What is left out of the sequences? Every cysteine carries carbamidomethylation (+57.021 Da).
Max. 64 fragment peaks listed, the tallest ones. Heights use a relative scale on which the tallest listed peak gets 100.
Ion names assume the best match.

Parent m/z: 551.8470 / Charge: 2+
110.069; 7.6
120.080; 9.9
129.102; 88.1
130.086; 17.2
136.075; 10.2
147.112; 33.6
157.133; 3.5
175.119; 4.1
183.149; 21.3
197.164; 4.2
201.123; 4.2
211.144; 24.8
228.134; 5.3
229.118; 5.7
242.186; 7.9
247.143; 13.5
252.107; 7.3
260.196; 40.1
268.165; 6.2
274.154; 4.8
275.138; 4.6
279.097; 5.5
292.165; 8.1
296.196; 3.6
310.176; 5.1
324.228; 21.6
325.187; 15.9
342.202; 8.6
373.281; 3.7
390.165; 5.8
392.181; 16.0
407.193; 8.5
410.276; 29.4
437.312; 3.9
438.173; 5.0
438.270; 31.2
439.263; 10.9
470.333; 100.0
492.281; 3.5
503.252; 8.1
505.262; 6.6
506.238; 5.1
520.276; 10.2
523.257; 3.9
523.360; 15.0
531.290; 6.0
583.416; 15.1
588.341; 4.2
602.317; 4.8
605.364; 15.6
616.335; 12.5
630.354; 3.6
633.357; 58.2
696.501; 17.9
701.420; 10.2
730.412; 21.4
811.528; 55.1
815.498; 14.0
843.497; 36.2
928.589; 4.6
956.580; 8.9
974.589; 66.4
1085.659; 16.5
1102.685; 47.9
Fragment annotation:
  147.112 y1
  260.196 y2
  373.281 y3
  470.333 y4
  583.416 y5
  696.501 y6
  811.528 y7
  974.589 y8
  292.165 b2
  407.193 b3
  520.276 b4
  633.357 b5
  730.412 b6
  843.497 b7
  956.580 b8
  129.102 y1-H2O
  130.086 y1-NH3
  242.186 y2-H2O
  274.154 b2-H2O
  275.138 b2-NH3
  390.165 b3-NH3
  503.252 b4-NH3
  616.335 b5-NH3
  492.281 a4
  605.364 a5
  815.498 a7
  928.589 a8
  1102.685 parent
  183.149 int(LP-CO)
  201.123 int(DL-CO)
  211.144 int(LP)
  229.118 int(DL)
  279.097 int(YD)
  324.228 int(LLP)
  342.202 int(DLL)
  392.181 int(YDL)
  437.312 int(LLPI)
  505.262 int(YDLL)
  136.075 imm(Y)
Rank 1: KYDLLPILK (99%)
Mods: none
Calculated monoisotopic mass: 1101.6798 Da
Matched intensity: 78%
Bond coverage: 8 of 8
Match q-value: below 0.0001
Observed mass: 1101.679 Da
Order taken from the database: none

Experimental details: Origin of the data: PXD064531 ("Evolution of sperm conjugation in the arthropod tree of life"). Recorded for this sample: organism: Cuerna striata; material: spermatostyles (pooled from several males); extract: SDS-PAGE gel slice, in-gel tryptic digest; fraction: gel slice 3. The protease here was trypsin. Instrument = Orbitrap Fusion Lumos.